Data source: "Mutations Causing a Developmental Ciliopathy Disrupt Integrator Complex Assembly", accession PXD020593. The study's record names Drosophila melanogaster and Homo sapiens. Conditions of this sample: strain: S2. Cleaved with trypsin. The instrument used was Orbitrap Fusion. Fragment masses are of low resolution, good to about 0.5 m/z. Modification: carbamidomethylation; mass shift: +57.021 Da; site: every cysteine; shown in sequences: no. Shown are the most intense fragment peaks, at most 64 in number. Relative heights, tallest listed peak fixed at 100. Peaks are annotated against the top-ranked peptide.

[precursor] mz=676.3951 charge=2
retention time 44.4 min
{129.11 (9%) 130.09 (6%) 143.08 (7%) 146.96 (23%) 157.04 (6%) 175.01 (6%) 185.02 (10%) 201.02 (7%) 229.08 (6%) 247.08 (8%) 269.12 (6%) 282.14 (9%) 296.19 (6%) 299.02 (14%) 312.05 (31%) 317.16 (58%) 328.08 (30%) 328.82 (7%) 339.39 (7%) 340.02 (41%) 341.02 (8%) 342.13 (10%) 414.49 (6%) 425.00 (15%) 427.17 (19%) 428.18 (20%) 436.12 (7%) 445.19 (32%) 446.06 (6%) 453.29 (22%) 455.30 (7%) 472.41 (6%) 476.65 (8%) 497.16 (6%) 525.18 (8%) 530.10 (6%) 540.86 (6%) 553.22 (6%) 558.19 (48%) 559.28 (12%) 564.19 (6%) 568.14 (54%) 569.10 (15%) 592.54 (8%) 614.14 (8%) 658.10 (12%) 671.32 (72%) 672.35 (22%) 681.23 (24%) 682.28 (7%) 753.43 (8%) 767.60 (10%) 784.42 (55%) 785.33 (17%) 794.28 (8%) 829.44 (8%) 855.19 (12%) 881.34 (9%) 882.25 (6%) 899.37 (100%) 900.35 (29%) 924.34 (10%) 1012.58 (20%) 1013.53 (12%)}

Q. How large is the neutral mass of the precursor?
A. Computed: 1350.776 Da. Method: (m/z − 1.00728) × 2.

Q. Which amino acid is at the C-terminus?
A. It is lysine (K).

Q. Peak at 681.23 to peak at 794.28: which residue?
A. Taking the difference yields 113.05, in agreement with leucine or isoleucine (L/I), residue mass 113.08.

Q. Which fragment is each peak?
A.
y1+ 146.96
y3+ 317.16
y4+ 445.19
y5+ 558.19
y6+ 671.32
y7+ 784.42
y8+ 899.37
y9+ 1012.58
b3+ 340.02
b5+ 568.14
b6+ 681.23
b7+ 794.28
y3-H2O+ 299.02
y4-H2O+ 427.17
y4-NH3+ 428.18
y8-H2O+ 881.34
b4-NH3+ 436.12
a3+ 312.05
y4+ iso1 446.06
y5+ iso1 559.28
b5+ iso1 569.10
y6+ iso1 672.35
b6+ iso1 682.28
y7+ iso1 785.33
y8-H2O+ iso1 882.25
y8+ iso1 900.35
y9+ iso1 1013.53

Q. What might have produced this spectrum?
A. (-17.03)-QEVLDLLLQGLK
Assignment confidence: 0.99

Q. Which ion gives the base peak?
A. The peak at m/z 899.37 comes from y8+, that is, the last 8 residues (DLLLQGLK), charge 1+.

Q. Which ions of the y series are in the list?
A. y1, y3, y4, y5, y6, y7, y8 and y9.

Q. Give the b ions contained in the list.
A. b3, b5, b6 and b7.